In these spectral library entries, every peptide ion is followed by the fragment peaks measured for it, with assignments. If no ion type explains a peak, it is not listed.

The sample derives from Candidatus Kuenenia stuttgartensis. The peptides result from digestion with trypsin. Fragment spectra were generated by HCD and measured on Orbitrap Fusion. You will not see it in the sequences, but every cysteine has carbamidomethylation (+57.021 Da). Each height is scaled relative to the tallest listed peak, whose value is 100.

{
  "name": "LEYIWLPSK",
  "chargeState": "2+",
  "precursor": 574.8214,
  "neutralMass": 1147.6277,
  "peaks": [[129.103, 3, "y1-18"], [130.087, 2, "y1-17"], [136.077, 19, "immonium Y"], [147.114, 6, "y1"], [159.093, 11, "immonium W"], [185.093, 3, "internal PS"], [211.145, 1, "internal LP"], [215.140, 58, "a2"], [216.136, 2, "y2-18"], [234.146, 8, "y2"], [243.135, 54, "b2"], [249.161, 16, "internal YI-28"], [265.120, 2, "internal EY-28"], [272.177, 5, "internal IW-28"], [277.156, 7, "internal YI"], [293.115, 3, "internal EY"], [300.172, 9, "internal IW"], [313.189, 7, "y3-18"], [331.199, 100, "y3"], [388.188, 1, "b3-18"], [406.199, 18, "b3"], [413.257, 2, "internal IWL"], [426.273, 2, "y4-18"], [444.284, 22, "y4"], [463.237, 22, "internal YIW"], [491.289, 2, "a4"], [519.284, 2, "b4"], [592.280, 4, "internal EYIW"], [630.365, 36, "y5"], [677.370, 2, "a5"], [705.365, 3, "b5"], [743.449, 19, "y6"], [906.514, 43, "y7"], [1017.547, 2, "y8-18"], [1035.557, 10, "y8"]]
}
Confidence: confident

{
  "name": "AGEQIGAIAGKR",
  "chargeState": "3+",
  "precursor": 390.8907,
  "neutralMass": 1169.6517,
  "peaks": [[129.067, 27, "b2"], [175.120, 39, "y1"], [240.099, 13, "b3-18"], [242.151, 10, "internal IGA"], [258.110, 12, "b3"], [315.132, 16, "internal GEQ"], [336.713, 17, "y7^2"], [360.237, 29, "y3"], [431.275, 70, "y4"], [544.360, 31, "y5"], [615.397, 14, "y6"], [672.419, 100, "y7"], [785.504, 25, "y8"]]
}
Confidence: confident

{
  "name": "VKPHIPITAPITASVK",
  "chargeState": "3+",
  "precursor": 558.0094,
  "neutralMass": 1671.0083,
  "peaks": [[129.103, 43, "y1-18"], [147.114, 5, "y1"], [207.125, 3, "internal PH-28"], [211.145, 16, "b2-17"], [228.172, 6, "b2"], [235.120, 55, "internal PH"], [251.152, 3, "internal HI"], [294.183, 8, "internal PIT-18"], [312.194, 9, "internal PIT"], [333.215, 7, "y3"], [336.715, 7, "b6^2"], [348.205, 26, "internal PHI"], [358.223, 52, "y7^2"], [383.231, 11, "internal PITA"], [393.258, 5, "b7^2"], [393.742, 3, "y8^2"], [404.253, 8, "y4"], [434.776, 4, "b8-18^2"], [443.781, 5, "b8^2"], [462.287, 5, "b4"], [470.264, 6, "internal PITAS"], [470.294, 3, "b9-18^2"], [476.301, 6, "internal KPHI"], [479.300, 4, "b9^2"], [505.301, 41, "y5"], [549.335, 4, "y11^2"], [575.370, 12, "b5"], [618.386, 19, "y6"], [659.391, 3, "internal PHIPIT"], [697.429, 3, "y7-18"], [715.439, 100, "y7"], [785.508, 6, "b7"], [786.476, 19, "y8"], [868.546, 3, "b8-18"], [886.557, 4, "b8"], [887.525, 39, "y9"], [929.598, 3, "a9"], [957.594, 12, "b9"], [1000.610, 5, "y10"], [1079.652, 3, "y11-18"], [1097.663, 27, "y11"], [1210.748, 3, "y12"]]
}
Confidence: confident

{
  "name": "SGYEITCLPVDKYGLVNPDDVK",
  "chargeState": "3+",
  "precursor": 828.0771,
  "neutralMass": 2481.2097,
  "peaks": [[129.103, 10, "y1-18"], [136.076, 100, "immonium Y"], [147.114, 10, "y1"], [169.134, 6, "internal PV-28"], [197.130, 5, "internal PV"], [215.140, 6, "internal IT"], [244.130, 6, "internal DK"], [246.182, 27, "y2"], [262.087, 16, "internal TC"], [265.120, 5, "internal YE-28"], [293.115, 26, "internal YE"], [308.126, 34, "b3"], [312.157, 10, "internal PVD"], [328.116, 9, "internal PDD"], [350.136, 6, "internal GYE"], [357.161, 7, "internal ITC-18"], [361.210, 10, "y3"], [375.171, 16, "internal ITC"], [406.199, 5, "internal YEI"], [409.174, 12, "a4"], [419.158, 5, "b4-18"], [427.185, 6, "internal PDDV"], [437.169, 46, "b4"], [440.252, 15, "internal PVDK"], [442.159, 7, "internal NPDD"], [522.259, 9, "a5"], [550.253, 9, "b5"], [573.291, 35, "y5"], [603.316, 6, "internal PVDKY"], [681.852, 6, "y12^2"], [687.334, 33, "y6"], [779.913, 66, "y14^2"], [786.403, 20, "y7"], [836.455, 17, "y15^2"], [899.488, 7, "y8"], [916.471, 19, "y16^2"], [956.509, 32, "y9"], [966.995, 63, "y17^2"], [1023.537, 33, "y18^2"], [1079.055, 5, "y19-18^2"], [1088.059, 16, "y19^2"], [1119.573, 26, "y10"], [1247.668, 12, "y11"], [1362.696, 11, "y12"], [1558.818, 31, "y14"]]
}
Confidence: confident